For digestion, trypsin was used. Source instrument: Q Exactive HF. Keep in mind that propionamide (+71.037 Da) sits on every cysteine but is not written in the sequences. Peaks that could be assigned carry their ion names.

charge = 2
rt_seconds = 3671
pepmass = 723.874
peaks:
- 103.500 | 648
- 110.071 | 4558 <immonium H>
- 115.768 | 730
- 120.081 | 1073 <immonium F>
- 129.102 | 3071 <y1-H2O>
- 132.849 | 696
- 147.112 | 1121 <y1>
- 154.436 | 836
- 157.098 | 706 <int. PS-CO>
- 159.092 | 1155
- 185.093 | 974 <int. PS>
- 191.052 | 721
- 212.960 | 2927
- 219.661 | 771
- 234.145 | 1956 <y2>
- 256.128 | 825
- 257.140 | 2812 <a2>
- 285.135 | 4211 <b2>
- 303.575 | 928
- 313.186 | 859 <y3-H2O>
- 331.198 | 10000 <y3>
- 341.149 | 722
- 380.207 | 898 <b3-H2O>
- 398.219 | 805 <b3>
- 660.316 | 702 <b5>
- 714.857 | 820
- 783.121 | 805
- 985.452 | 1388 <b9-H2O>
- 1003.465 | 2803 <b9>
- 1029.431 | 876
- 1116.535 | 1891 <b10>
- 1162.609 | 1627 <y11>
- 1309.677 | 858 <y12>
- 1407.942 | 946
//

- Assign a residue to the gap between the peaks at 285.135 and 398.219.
  That is a gap of 113.084, so it matches leucine or isoleucine (L/I) (residue mass 113.084).

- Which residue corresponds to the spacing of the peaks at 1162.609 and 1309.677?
  The step is 147.068; phenylalanine (F) has residue mass 147.068 and matches it.

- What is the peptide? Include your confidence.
  HFLDFQGSAIPSK
Estimated confidence: 99%
Other contenders: nothing close